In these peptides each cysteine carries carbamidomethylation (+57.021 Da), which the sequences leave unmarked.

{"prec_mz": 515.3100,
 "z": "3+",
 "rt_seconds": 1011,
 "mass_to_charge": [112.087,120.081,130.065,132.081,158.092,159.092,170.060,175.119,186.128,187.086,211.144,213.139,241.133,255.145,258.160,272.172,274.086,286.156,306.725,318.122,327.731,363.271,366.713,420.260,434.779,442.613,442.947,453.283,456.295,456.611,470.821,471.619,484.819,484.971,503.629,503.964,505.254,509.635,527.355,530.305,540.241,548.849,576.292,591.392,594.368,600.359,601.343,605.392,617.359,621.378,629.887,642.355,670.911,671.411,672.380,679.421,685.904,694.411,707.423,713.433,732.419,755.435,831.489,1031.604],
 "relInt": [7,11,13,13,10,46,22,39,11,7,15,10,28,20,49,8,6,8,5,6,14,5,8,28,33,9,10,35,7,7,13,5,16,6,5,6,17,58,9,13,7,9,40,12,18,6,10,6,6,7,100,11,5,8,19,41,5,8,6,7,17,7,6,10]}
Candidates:
#1 WVAK[Dimethyl]SLVK[Dimethyl]AGLCR	very likely
Modified residues: dimethylation on K4 and dimethylation on K8; Molecular formula: C71H122N20O16S; Share of listed intensity explained: 59%; Protein match: S-adenosylmethionine synthase isoform type-1 (Mat1a, Q91X83); Location: 301-313; Taxon: Mus musculus
Peak labels:
112.09,imm(R-NH3)
158.09,y1-NH3
159.09,imm(W)
175.12,y1
258.16,a2
286.16,b2
318.12,y2-NH3
366.71,y6(2+)
420.26,y11(3+)
453.28,y12(3+)
484.82,b8(2+)
505.25,y4
509.64,precursor-NH3(3+)
548.85,b10(2+)
576.29,y5
594.37,y10(2+)
605.39,b11(2+)
621.38,y11-NH3(2+)
629.89,y11(2+)
670.91,y12-NH3(2+)
671.41,y12-NH3(2+) 13C
679.42,y12(2+)
713.43,b6
732.42,y6
831.49,y7
1031.60,y9

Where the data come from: The sample comes from Mus musculus. Recorded for this sample: strain: C57BL/6; material: liver; health: healthy adult male; extract: tryptic and Lys-C peptides; mix: light and heavy dimethyl-labelled liver digest 1:1. Proteins were proteolysed with trypsin. Data were collected on Q Exactive.